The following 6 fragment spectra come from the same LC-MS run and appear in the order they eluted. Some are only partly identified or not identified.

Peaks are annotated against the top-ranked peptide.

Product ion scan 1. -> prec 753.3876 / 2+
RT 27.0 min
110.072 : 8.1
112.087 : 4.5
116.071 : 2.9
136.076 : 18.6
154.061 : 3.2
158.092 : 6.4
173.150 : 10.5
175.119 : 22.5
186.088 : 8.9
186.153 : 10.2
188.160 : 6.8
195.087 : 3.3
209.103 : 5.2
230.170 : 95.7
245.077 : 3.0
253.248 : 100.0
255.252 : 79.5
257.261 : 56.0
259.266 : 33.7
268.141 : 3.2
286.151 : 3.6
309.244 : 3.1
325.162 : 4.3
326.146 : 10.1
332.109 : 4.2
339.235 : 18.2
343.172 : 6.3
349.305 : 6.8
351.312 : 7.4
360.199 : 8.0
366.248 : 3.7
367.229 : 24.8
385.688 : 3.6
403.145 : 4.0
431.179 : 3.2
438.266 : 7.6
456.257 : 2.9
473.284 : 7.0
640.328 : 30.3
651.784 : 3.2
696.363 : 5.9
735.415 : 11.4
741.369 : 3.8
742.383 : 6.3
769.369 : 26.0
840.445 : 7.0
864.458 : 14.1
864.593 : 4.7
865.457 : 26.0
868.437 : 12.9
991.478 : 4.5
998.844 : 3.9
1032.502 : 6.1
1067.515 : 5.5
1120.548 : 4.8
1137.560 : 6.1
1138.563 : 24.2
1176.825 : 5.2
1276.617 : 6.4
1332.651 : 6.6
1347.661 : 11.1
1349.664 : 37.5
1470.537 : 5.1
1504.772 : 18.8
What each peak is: [(175.119, "y1"), (367.229, "b1"), (438.266, "b2"), (640.328, "b4"), (769.369, "b5"), (868.437, "b6"), (158.092, "y1-NH3"), (286.151, "y2-H2O"), (343.172, "y3-H2O"), (456.257, "y4-H2O"), (339.235, "a1"), (741.369, "a5"), (840.445, "a6"), (332.109, "internal SDE"), (403.145, "internal ASDE"), (431.179, "internal SDEV"), (110.072, "imm. H"), (112.087, "imm. R-NH3"), (136.076, "imm. Y"), (230.170, "intact tag")]
ID: [+229.1629]-HASDEVYLGER picked at isotope +1
P(correct): 99%
Cleavages seen: 6 of 10 | Measured neutral mass: 1504.761 Da (M+1 peak)

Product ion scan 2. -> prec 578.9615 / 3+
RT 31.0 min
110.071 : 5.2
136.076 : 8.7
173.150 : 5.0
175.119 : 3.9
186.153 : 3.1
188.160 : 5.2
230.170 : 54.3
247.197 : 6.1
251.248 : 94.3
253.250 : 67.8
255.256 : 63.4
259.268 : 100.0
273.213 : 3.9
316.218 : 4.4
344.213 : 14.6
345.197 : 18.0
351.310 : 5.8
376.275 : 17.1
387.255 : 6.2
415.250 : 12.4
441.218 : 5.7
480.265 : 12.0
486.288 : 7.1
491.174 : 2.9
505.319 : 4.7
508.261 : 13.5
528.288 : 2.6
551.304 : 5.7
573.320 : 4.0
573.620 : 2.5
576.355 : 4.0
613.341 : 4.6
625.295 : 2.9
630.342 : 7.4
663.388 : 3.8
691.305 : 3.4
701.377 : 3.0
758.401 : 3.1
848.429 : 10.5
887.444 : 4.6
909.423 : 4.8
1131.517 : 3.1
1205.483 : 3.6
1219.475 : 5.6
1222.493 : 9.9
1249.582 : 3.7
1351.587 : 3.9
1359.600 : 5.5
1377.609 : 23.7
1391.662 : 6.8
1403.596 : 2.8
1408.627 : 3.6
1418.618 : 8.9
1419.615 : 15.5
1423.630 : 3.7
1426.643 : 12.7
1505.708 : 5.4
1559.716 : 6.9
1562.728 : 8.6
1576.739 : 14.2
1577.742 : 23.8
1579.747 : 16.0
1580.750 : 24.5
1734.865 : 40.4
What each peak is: [(376.275, "y1"), (505.319, "y2"), (576.355, "y3"), (663.388, "y4"), (1249.582, "y10"), (625.295, "y10(2+)"), (1391.662, "y12"), (344.213, "b1"), (415.250, "b2"), (486.288, "b3"), (573.320, "b4"), (630.342, "b5"), (701.377, "b6"), (758.401, "b7"), (909.423, "b8"), (1359.600, "b12"), (316.218, "a1"), (387.255, "a2"), (1734.865, "precursor"), (136.076, "imm. Y"), (230.170, "intact tag")]
ID: [+229.1629]-NAASGAGEYSAEK[+229.1629] + a sodium ion in place of a proton (+21.982 Da) (site open)
P(correct): 40%
Measured neutral mass: 1733.863 Da

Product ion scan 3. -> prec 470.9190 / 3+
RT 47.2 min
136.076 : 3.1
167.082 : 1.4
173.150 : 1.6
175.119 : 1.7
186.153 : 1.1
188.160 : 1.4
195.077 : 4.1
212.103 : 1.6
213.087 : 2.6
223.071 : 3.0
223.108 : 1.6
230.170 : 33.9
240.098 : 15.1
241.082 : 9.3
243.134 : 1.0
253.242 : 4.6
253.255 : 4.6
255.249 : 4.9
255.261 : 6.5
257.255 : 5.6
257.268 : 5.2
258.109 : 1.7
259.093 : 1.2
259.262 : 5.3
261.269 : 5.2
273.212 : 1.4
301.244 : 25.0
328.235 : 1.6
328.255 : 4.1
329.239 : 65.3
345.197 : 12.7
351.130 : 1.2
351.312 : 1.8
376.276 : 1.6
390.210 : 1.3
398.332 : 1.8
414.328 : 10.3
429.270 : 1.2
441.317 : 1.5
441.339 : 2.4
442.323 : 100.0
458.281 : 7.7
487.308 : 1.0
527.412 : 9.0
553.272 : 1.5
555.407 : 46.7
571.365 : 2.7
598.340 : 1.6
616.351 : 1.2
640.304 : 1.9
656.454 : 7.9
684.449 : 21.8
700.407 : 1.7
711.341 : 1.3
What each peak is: [(175.119, "y1"), (390.210, "y3"), (553.272, "y4"), (640.304, "y5"), (711.341, "y6"), (345.197, "b1"), (458.281, "b2"), (571.365, "b3"), (700.407, "b4"), (136.076, "imm. Y"), (230.170, "intact tag")]
ID: [+229.1629]-N[+0.9840]ILEASYNTR
P(correct): 90%
Cleavages seen: 8 of 9 | Measured neutral mass: 1409.735 Da

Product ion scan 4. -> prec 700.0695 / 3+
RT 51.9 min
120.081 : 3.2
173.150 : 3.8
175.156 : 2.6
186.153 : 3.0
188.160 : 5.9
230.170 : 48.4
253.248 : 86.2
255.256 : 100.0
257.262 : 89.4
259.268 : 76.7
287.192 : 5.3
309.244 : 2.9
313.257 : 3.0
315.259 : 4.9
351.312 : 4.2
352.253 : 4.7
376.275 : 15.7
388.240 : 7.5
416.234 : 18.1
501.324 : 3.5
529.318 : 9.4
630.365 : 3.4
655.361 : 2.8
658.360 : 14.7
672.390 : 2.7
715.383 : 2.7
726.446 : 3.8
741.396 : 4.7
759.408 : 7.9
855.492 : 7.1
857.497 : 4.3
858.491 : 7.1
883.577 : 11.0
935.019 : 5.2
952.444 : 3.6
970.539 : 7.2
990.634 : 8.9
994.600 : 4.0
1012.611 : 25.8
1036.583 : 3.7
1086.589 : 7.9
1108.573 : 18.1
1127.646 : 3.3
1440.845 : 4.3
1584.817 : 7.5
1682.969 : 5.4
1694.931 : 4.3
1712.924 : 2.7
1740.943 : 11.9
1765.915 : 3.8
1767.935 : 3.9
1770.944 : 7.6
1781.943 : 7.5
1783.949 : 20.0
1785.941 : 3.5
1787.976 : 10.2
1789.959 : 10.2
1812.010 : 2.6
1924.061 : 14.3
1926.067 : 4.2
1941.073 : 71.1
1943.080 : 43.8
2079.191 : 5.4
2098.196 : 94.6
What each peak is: [(376.275, "y1"), (1012.611, "y4"), (1127.646, "y5"), (1440.845, "y8"), (1682.969, "y10"), (1812.010, "y11"), (287.192, "b1"), (416.234, "b2"), (529.318, "b3"), (658.360, "b4"), (759.408, "b5"), (1086.589, "b8"), (994.600, "y4-H2O"), (741.396, "b5-H2O"), (388.240, "a2"), (501.324, "a3"), (630.365, "a4"), (2098.196, "precursor"), (230.170, "intact tag")]
ID: [+229.1629]-GELETVLDEQK[+229.1629]K[+229.1629] with a sodium ion in place of a proton (+21.982 Da); the site is not settled
P(correct): 40%
Measured neutral mass: 2097.187 Da

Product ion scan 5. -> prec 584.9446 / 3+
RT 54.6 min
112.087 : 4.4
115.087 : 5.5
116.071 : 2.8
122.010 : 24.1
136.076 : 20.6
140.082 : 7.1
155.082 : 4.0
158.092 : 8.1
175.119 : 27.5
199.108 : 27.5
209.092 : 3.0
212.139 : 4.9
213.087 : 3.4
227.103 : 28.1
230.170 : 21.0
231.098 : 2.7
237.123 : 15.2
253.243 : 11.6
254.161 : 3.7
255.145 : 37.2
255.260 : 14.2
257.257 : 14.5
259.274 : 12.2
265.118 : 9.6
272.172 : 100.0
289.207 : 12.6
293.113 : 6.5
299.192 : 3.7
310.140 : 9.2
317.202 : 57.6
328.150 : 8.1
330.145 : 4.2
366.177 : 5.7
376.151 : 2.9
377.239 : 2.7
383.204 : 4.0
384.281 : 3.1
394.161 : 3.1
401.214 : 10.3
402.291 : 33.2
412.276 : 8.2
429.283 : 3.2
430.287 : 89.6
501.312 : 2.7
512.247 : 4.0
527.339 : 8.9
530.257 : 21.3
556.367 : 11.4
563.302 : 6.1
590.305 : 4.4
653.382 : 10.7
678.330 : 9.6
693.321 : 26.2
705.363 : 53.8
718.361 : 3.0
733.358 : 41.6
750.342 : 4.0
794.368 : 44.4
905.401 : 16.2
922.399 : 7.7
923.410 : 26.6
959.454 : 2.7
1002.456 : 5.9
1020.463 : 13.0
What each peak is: [(175.119, "y1"), (272.172, "y2"), (401.214, "y3"), (530.257, "y4"), (693.321, "y5"), (794.368, "y6"), (923.410, "y7"), (1020.463, "y8"), (317.202, "b1"), (430.287, "b2"), (527.339, "b3"), (733.358, "b5"), (959.454, "b7"), (158.092, "y1-NH3"), (254.161, "y2-H2O"), (255.145, "y2-NH3"), (383.204, "y3-H2O"), (512.247, "y4-H2O"), (905.401, "y7-H2O"), (1002.456, "y8-H2O"), (412.276, "b2-H2O"), (289.207, "a1"), (402.291, "a2"), (705.363, "a5"), (155.082, "internal PG"), (199.108, "internal PE-CO"), (209.092, "internal PE-H2O"), (213.087, "internal ET-H2O"), (227.103, "internal PE"), (231.098, "internal ET"), (237.123, "internal TY-CO"), (265.118, "internal TY"), (293.113, "internal YE"), (310.140, "internal PET-H2O"), (328.150, "internal PET"), (376.151, "internal ETY-H2O"), (394.161, "internal ETY"), (112.087, "imm. R-NH3"), (136.076, "imm. Y"), (230.170, "intact tag")]
ID: [+229.1629]-SLPGC[+45.9877]PETYEEPR
P(correct): 90%
Measured neutral mass: 1751.812 Da

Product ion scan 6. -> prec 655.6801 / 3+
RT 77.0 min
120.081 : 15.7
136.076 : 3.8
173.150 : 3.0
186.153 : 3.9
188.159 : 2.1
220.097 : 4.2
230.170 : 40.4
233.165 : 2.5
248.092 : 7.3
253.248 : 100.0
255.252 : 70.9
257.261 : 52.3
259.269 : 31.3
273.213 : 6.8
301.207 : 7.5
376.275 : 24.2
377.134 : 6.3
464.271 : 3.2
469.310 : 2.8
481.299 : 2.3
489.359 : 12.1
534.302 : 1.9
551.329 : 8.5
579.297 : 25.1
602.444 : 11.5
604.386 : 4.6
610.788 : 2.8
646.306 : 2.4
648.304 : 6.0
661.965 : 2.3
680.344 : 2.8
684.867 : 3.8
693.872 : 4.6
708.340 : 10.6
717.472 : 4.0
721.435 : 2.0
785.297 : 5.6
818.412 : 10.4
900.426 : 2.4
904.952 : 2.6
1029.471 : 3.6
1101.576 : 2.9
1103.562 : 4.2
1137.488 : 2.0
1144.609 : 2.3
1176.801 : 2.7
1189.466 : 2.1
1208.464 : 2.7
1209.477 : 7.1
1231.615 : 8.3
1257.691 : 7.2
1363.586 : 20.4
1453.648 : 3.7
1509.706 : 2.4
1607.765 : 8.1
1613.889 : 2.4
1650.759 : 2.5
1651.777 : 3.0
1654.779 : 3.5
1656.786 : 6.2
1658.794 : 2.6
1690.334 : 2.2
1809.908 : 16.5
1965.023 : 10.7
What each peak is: [(376.275, "y1"), (489.359, "y2"), (602.444, "y3"), (717.472, "y4"), (1144.609, "y7"), (1257.691, "y8"), (693.872, "y9(2+)"), (301.207, "b1"), (464.271, "b2"), (579.297, "b3"), (708.340, "b4"), (1363.586, "b9"), (684.867, "y9-H2O(2+)"), (273.213, "a1"), (680.344, "a4"), (1965.023, "precursor"), (120.081, "imm. F"), (136.076, "imm. Y"), (230.170, "intact tag")]
ID: [+229.1629]-AYDELFEEDLLK[+229.1629] with a sodium ion in place of a proton (+21.982 Da) (unlocalised)
P(correct): 90%
Measured neutral mass: 1964.018 Da

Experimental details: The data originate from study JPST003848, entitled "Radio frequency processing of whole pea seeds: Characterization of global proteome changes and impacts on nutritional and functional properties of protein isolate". Derived from Lathyrus oleraceus subsp. oleraceus. Experimental condition: material: seed protein isolate. Proteolysis was carried out with trypsin. Acquired on Q Exactive.